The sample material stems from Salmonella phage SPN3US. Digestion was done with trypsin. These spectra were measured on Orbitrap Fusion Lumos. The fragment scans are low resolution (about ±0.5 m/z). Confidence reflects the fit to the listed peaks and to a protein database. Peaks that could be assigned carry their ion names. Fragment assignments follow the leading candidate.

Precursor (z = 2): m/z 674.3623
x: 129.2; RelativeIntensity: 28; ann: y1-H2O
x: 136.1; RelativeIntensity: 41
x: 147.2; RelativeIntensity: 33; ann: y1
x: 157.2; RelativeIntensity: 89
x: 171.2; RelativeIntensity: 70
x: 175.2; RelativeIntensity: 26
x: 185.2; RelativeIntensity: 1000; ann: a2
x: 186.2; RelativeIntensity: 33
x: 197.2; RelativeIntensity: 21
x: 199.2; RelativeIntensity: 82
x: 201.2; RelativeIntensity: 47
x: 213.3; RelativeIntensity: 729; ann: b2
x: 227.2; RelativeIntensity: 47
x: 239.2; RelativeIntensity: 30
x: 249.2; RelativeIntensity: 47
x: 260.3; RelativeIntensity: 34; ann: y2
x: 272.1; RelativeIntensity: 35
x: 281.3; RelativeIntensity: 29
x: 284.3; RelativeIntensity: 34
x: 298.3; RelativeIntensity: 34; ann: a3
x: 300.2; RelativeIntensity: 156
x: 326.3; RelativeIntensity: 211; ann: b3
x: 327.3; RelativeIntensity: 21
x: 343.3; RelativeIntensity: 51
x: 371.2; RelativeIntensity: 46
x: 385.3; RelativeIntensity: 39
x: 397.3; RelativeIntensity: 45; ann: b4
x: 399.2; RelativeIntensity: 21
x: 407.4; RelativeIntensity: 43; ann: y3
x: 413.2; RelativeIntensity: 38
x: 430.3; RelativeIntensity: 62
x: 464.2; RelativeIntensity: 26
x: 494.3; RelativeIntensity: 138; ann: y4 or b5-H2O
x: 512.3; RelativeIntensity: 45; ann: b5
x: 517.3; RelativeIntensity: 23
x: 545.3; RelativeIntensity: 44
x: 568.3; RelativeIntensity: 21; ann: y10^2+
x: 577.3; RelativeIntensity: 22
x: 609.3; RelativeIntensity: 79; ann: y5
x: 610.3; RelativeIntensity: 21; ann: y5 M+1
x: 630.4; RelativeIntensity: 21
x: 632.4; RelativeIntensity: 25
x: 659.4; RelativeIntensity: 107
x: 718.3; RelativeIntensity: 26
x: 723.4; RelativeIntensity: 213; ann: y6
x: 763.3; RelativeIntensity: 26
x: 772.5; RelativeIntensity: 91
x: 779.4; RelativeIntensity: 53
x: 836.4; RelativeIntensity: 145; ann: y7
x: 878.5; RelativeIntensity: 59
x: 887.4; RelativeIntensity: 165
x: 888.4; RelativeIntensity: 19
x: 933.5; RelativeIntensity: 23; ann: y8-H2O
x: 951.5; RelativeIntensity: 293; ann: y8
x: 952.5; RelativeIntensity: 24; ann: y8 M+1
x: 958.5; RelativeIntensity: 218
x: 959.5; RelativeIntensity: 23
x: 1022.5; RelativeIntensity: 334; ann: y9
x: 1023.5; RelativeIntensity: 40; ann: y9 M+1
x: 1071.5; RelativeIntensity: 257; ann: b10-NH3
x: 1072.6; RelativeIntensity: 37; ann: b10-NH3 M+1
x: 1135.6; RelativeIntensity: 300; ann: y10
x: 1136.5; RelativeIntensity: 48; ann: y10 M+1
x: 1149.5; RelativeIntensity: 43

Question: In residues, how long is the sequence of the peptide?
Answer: It has 12 residues.

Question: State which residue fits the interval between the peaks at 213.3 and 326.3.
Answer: The gap equals 113.0 and corresponds to leucine or isoleucine (L/I), which has a residue mass of 113.1.

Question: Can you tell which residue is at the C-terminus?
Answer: That is lysine (K).

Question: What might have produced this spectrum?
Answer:
* VILADINDSM[Oxidation]LK (firm)

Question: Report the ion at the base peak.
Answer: For m/z 185.2, the assignment is a2: the first 2 residues (VI), charge 1+, minus CO.

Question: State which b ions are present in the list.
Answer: b2, b3, b4 and b5.

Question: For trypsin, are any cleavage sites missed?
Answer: No, none.

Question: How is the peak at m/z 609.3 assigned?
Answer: You are looking at y5 at m/z 609.3, which corresponds to the last 5 residues (DSMLK), charge 1+.